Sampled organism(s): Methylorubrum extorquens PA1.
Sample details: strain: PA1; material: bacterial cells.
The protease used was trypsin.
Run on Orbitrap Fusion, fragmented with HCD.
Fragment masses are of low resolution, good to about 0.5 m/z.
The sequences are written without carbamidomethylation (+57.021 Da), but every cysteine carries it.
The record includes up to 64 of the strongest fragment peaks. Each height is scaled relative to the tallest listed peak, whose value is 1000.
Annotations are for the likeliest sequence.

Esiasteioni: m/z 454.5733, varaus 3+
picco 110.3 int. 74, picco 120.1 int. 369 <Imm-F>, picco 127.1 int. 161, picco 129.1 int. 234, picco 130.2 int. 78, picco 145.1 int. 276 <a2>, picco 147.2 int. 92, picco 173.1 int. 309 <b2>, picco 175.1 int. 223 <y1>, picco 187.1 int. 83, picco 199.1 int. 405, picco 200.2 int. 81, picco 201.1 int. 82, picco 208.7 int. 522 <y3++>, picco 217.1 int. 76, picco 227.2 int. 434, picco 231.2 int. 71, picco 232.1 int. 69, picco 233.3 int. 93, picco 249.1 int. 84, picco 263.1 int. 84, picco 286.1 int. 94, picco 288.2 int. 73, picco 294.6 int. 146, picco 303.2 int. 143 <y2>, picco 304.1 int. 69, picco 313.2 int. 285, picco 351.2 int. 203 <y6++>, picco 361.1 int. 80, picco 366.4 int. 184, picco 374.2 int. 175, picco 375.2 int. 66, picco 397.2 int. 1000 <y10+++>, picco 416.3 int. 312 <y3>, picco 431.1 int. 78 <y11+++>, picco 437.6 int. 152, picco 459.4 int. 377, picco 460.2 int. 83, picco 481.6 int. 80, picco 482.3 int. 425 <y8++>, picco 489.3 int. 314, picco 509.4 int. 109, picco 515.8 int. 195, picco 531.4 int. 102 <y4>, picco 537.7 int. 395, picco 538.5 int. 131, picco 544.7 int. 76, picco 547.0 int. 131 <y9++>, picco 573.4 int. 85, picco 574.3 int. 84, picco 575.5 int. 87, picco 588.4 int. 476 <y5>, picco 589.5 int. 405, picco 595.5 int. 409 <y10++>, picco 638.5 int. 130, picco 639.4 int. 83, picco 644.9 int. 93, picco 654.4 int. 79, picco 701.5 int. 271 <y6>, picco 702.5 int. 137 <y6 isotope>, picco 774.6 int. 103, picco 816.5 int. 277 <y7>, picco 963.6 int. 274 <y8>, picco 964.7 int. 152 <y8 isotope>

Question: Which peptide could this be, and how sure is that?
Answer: ATPEFDLGDIKR - 0.99